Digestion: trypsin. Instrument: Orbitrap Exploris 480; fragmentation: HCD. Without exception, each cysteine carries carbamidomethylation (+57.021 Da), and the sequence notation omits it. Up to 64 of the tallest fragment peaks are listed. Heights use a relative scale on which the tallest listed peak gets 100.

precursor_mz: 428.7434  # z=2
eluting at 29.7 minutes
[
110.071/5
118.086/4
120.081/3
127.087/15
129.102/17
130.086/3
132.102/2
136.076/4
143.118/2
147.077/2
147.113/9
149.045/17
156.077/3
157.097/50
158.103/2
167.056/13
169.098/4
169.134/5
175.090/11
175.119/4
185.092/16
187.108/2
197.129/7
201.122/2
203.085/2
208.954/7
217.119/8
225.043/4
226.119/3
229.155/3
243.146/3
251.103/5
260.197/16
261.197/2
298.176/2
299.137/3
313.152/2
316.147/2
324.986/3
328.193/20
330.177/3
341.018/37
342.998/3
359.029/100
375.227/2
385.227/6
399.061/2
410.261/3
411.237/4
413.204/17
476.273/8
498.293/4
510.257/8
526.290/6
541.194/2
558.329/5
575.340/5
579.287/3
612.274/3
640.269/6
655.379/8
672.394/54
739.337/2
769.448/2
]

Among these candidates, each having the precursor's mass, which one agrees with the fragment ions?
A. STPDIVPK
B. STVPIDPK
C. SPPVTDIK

Candidate C. Series b and y, matched ions: 3 for A, 4 for B and 9 for C.

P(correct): 0.99
Fragment annotation: 147.113 [y1], 260.197 [y2], 375.227 [y3], 476.273 [y4], 575.340 [y5], 672.394 [y6], 769.448 [y7], 385.227 [y7²⁺], 185.092 [b2], 129.102 [y1-H2O], 130.086 [y1-NH3], 157.097 [a2], 298.176 [int(PVT)], 413.204 [int(PVTD)], 510.257 [int(PPVTD)], 526.290 [int(PVTDI)], 158.103 [a2 13C]